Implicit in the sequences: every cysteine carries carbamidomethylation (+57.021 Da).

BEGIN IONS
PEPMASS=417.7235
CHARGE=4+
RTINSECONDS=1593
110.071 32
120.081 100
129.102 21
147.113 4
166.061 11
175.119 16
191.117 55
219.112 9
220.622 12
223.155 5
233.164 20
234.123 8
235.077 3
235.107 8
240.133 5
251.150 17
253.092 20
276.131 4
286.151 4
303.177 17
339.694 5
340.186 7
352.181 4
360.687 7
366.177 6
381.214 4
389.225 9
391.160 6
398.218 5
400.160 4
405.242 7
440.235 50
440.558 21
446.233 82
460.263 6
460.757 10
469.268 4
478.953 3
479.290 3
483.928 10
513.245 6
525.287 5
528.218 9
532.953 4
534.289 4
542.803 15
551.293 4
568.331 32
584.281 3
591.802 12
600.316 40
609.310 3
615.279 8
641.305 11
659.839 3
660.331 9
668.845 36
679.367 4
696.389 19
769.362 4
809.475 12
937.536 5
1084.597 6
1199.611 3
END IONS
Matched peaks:
175.12  y1
303.18  y2
440.24  y3
220.62  y3²⁺
568.33  y4
696.39  y5
809.48  y6
405.24  y6²⁺
937.54  y7
469.27  y7²⁺
1084.60  y8
542.80  y8²⁺
600.32  y9²⁺
668.85  y10²⁺
446.23  y10³⁺
483.93  y11³⁺
532.95  y12³⁺
219.11  b2
584.28  b5
366.18  b6²⁺
286.15  y2-NH3
679.37  y5-NH3
340.19  y5-NH3²⁺
460.76  y7-NH3²⁺
534.29  y8-NH3²⁺
591.80  y9-NH3²⁺
659.84  y10-H2O²⁺
660.33  y10-NH3²⁺
191.12  a2
223.16  int. IH-CO
251.15  int. IH
253.09  int. HD
391.16  int. DFQ
398.22  int. FIH
400.16  int. HDF
513.25  int. FIHD
528.22  int. HDFQ
110.07  H immonium
120.08  F immonium
Peptide: AFIHDFQLQKHQR - confident, 99%
Theoretical neutral mass: 1666.8692 Da | Error: -2.6 ppm | Explained intensity: 79% | Bonds covered: 12 of 12 | Precursor neutral mass: 1666.865 Da

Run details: Recorded for this sample: run type: standard. Fragmentation by HCD. Material: synthetic peptides.